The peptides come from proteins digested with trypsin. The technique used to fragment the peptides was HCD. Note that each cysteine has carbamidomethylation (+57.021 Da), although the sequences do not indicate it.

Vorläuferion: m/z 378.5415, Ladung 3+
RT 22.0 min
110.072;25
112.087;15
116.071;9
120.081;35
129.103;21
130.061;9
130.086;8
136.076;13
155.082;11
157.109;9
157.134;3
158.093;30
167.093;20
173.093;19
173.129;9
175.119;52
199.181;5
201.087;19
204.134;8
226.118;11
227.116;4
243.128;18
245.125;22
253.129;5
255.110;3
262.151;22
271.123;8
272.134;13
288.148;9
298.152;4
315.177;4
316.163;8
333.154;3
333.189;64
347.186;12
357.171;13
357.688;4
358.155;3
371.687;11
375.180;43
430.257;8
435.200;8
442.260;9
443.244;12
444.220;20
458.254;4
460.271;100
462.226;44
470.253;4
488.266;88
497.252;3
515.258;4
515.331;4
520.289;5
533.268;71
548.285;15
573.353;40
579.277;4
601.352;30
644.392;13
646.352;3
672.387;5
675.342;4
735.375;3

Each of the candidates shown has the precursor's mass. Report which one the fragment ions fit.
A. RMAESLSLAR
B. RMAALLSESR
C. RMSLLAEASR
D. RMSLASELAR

It's C: RMSLLAEASR.

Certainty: 0.99
Peak annotations: 460.271: a4; 488.266: b4; 533.268: y5; 333.189: y3; 175.119: y1; 462.226: y4; 375.180: b3; 573.353: a5; 158.093: y1-NH3; 601.352: b5; 262.151: y2; 245.125: y2-NH3; 444.220: y4-H2O; 201.087: internal-AE; 173.093: internal-AE-CO; 112.087: imm(R-NH3); 357.171: b3-H2O; 644.392: a6; 347.186: a3; 288.148: b2; 157.109: y1-H2O; 271.123: b2-NH3; 316.163: y3-NH3; 672.387: b6; 515.258: y5-H2O; 315.177: y3-H2O; 470.253: b4-H2O; 646.352: y6; 358.155: b3-NH3